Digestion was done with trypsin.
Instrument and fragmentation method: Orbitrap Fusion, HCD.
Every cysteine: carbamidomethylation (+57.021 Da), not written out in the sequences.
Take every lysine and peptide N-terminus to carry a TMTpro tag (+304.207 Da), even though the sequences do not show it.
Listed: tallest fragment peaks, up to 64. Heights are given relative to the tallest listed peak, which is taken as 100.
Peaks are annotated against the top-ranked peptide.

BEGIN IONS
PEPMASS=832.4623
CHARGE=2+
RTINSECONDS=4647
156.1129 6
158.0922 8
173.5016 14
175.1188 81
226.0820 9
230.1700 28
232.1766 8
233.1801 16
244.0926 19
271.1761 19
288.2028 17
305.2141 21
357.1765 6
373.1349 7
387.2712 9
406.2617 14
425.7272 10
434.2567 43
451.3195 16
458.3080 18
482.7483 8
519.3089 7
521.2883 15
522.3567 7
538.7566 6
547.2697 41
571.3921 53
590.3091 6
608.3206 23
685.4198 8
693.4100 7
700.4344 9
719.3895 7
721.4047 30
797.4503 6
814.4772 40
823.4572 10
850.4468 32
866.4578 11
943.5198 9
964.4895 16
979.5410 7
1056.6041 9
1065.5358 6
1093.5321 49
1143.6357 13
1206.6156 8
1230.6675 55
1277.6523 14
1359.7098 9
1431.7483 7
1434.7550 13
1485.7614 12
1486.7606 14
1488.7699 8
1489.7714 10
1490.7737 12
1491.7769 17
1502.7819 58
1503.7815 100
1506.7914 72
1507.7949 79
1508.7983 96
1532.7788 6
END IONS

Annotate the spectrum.
| m/z | ion |
|---|---|
| 158.0922 | y1-NH3 |
| 175.1188 | y1 |
| 226.0820 | int EN-H2O |
| 244.0926 | int EN |
| 271.1761 | y2-NH3 |
| 288.2028 | y2 |
| 305.2141 | intact tag |
| 357.1765 | int IEN |
| 373.1349 | int ENE |
| 387.2712 | y3 |
| 406.2617 | a1 |
| 434.2567 | b1 |
| 458.3080 | y4 |
| 521.2883 | b2 |
| 571.3921 | y5 |
| 590.3091 | b3-H2O |
| 608.3206 | b3 |
| 693.4100 | a4 |
| 700.4344 | y6 |
| 721.4047 | b4 |
| 797.4503 | y7-NH3 |
| 814.4772 | y7 |
| 823.4572 | p-H2O^2 |
| 850.4468 | b5 |
| 943.5198 | y8 |
| 964.4895 | b6 |
| 1056.6041 | y9 |
| 1065.5358 | a7 |
| 1093.5321 | b7 |
| 1143.6357 | y10 |
| 1206.6156 | b8 |
| 1230.6675 | y11 |
| 1277.6523 | b9 |

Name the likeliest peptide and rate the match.
ESSIENEIAVLR (prob. 0.99)

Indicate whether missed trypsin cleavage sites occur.
None present.

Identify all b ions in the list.
b1, b2, b3, b4, b5, b6, b7, b8 and b9.